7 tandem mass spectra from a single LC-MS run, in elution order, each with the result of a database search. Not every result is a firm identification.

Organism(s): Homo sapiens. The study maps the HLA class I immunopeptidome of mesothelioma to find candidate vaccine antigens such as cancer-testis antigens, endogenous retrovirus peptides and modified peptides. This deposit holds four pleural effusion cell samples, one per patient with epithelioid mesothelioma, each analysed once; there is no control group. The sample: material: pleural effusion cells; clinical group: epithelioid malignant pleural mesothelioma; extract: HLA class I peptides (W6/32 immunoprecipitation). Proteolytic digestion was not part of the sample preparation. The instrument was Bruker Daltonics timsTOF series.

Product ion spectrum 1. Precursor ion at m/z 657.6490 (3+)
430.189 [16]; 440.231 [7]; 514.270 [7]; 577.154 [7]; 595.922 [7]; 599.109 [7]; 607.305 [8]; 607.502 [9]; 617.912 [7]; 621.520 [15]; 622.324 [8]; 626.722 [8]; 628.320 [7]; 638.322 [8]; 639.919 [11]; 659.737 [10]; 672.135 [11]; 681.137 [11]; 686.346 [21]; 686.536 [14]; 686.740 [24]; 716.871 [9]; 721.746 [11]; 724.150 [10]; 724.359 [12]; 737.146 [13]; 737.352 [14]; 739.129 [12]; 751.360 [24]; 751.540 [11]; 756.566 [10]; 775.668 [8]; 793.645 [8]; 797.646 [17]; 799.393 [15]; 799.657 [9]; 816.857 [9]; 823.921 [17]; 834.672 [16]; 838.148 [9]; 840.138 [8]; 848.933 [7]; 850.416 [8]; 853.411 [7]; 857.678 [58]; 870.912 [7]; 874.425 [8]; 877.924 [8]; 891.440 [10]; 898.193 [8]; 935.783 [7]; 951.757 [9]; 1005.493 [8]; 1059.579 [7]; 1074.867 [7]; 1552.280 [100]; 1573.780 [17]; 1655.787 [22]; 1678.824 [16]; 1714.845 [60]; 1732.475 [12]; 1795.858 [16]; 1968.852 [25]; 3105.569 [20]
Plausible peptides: no peptide assigned
Measured neutral mass: 1969.925 Da

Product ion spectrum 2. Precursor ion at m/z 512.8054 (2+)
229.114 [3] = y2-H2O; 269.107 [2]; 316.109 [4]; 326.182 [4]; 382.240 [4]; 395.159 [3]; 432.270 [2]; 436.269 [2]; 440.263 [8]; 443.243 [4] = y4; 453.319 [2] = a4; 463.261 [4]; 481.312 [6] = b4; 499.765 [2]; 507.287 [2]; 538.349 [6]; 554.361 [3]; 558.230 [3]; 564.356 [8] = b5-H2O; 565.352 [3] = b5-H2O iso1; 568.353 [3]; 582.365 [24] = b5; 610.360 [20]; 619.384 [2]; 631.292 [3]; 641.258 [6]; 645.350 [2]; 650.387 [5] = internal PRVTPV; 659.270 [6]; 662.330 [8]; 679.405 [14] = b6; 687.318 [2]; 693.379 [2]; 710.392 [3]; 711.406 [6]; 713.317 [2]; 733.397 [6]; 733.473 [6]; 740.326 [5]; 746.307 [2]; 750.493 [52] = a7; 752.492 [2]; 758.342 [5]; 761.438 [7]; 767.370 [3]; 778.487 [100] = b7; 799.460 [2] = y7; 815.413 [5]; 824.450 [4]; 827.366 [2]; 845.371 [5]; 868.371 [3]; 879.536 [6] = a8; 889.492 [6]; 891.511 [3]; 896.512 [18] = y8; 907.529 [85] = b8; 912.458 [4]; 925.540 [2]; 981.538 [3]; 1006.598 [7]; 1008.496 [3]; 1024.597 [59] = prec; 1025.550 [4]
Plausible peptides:
1. KPRVTPVEV (almost certain, 98%)
Modifications: none
Elemental formula: C46H81N13O13
Monoisotopic mass: 1023.6077 Da
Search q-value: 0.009
Source protein: RNA polymerase II-associated factor 1 homolog (PAF1, Q8N7H5)
Measured neutral mass: 1023.596 Da
Order taken from the database: R3-V4
Further peaks fit a co-eluting peptide: AEGHYTVSY, charge 2, m/z 513.72; its peaks: 269.11 y2; 395.16 b4; 558.23 b5; 659.27 b6; 758.34 b7; 845.37 b8

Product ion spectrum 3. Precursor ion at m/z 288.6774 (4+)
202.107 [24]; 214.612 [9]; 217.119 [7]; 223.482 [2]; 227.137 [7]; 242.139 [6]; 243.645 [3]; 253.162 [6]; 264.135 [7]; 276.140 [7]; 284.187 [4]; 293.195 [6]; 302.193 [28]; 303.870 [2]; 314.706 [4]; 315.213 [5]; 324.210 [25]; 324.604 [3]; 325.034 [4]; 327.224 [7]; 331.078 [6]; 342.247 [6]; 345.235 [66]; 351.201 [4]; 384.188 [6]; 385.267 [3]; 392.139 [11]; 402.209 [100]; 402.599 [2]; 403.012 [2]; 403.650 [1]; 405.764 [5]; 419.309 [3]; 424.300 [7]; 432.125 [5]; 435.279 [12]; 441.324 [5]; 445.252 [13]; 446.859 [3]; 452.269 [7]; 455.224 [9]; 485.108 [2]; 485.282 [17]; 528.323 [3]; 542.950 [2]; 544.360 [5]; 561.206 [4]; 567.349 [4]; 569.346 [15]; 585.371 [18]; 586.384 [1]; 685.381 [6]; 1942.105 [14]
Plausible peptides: unidentified
Measured neutral mass: 1150.680 Da

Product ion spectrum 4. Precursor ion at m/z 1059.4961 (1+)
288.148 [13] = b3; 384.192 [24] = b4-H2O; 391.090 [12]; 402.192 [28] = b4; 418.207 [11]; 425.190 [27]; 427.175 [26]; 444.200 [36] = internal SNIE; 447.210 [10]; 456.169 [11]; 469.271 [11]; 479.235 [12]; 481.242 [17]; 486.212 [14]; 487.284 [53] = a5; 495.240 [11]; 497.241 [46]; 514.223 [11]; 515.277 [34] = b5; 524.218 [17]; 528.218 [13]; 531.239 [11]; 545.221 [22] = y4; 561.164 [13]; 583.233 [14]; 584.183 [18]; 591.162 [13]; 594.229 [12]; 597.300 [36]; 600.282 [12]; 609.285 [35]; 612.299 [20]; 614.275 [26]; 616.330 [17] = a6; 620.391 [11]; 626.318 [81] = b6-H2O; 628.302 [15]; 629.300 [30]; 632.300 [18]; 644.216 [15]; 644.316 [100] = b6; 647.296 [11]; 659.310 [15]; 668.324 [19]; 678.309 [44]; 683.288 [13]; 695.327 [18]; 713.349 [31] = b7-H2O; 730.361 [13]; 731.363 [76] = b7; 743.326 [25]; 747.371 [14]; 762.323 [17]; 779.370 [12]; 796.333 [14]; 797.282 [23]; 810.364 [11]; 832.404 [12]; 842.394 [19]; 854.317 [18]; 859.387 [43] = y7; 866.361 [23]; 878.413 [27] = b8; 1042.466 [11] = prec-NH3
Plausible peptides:
1. TVSNIESFY (highly likely, 95%)
Modifications: none
Elemental formula: C48H70N10O17
Monoisotopic mass: 1058.4920 Da
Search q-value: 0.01
Source protein: Probable helicase senataxin (SETX, Q7Z333)
Measured neutral mass: 1058.489 Da
Order taken from the database: T1-V2

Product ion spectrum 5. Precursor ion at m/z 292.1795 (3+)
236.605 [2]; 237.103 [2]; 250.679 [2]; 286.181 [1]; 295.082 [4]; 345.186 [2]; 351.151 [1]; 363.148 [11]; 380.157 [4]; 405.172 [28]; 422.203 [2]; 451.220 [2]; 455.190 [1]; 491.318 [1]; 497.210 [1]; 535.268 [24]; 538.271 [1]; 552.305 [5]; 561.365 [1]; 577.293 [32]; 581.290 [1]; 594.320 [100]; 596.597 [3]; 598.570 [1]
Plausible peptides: not identified
Measured neutral mass: 873.517 Da

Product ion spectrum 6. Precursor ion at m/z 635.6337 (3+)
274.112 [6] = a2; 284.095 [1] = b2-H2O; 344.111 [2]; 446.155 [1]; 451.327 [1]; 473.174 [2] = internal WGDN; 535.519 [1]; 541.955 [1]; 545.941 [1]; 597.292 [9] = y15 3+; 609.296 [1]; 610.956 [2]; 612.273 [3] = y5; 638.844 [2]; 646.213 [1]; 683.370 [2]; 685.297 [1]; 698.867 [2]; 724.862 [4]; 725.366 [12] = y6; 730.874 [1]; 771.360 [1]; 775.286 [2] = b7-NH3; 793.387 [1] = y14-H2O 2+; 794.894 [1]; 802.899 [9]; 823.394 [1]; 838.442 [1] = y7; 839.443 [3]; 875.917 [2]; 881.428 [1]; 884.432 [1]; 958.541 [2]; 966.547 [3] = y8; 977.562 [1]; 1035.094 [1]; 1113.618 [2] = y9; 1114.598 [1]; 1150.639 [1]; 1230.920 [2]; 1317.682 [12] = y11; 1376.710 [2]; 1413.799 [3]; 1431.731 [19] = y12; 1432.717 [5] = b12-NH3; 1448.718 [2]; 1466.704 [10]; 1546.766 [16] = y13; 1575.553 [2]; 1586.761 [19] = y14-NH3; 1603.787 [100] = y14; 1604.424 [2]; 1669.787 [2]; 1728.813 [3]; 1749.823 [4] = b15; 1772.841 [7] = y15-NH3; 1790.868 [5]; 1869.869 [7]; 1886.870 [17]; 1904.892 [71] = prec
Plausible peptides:
1. DWGDNGFFKILRGQDH (highly likely, 95%)
Modifications: none
Elemental formula: C86H121N25O25
Monoisotopic mass: 1903.8965 Da
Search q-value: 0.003
Source protein: Cathepsin B (CTSB, P07858)
Measured neutral mass: 1903.879 Da
Order taken from the database: G6-F7, R12-D15

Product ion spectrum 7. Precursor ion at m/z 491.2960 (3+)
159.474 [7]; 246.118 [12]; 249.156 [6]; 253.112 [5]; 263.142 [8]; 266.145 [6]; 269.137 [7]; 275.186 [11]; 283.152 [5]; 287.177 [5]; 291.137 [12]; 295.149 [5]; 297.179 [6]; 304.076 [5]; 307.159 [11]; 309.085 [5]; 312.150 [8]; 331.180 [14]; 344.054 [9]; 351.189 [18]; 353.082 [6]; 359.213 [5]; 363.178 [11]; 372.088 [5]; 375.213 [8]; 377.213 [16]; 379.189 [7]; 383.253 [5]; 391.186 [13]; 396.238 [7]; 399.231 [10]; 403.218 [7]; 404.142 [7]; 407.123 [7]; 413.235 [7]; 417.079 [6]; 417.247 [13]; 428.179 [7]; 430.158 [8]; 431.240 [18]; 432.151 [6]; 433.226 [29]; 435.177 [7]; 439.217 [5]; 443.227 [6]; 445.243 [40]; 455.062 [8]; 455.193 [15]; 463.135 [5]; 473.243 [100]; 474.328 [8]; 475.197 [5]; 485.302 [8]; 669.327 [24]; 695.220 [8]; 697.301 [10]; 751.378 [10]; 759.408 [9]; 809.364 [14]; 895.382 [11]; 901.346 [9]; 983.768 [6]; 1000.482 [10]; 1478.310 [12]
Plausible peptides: none found
Measured neutral mass: 1470.866 Da